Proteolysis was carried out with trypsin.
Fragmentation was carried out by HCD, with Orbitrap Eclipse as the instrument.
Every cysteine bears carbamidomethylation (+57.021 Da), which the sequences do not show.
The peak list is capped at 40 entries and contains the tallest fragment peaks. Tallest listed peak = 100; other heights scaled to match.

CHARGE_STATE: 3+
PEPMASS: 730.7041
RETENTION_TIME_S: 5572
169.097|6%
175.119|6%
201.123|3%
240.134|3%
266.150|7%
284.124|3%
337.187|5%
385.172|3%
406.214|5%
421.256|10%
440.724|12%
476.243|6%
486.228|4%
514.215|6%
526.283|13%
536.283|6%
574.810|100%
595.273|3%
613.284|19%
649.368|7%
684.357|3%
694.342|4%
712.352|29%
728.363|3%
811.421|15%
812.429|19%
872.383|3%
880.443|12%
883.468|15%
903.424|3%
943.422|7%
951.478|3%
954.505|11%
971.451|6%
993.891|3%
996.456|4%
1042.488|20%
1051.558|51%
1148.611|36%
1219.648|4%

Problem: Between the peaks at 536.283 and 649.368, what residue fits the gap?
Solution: Measured gap 113.085 versus residue mass 113.084: a match to leucine or isoleucine (L/I).

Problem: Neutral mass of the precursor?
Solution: First m/z − 1.00728, then × 3: 2189.090 Da.

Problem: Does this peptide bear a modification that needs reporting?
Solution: None.

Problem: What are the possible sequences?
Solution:
1. VPADTEVVCAPPAAYIDFVR | 0.99

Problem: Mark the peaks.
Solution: y(10)^2 at 574.810 | y(9) at 1051.558 | y(10) at 1148.611 | b(7) at 712.352 | b(10) at 1042.488 | b(6) at 613.284 | y(6) at 812.429 | b(8) at 811.421 | y(7) at 883.468 | y(9)^2 at 526.283 | y(8) at 954.505 | y(3) at 421.256 | internal-APP at 266.150 | y(5) at 649.368 | internal-PA at 169.097 | b(9) at 971.451 | internal-PADTE at 514.215 | y(4) at 536.283 | y(1) at 175.119 | internal-APPA at 337.187 | y(11) at 1219.648 | b(7)-H2O at 694.342 | b(6)-H2O at 595.273 | internal-PAD at 284.124 | a(7) at 684.357 | internal-PAA at 240.134 | internal-PADT at 385.172

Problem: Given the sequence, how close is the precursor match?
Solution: A theoretical m/z of 730.7015 puts the error at +3.5 ppm.

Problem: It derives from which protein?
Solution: Triosephosphate isomerase (A0A8C2N272), residues 71 to 90 (not unique: other genes encoding it, 1).

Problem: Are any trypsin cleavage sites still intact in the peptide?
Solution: There are none.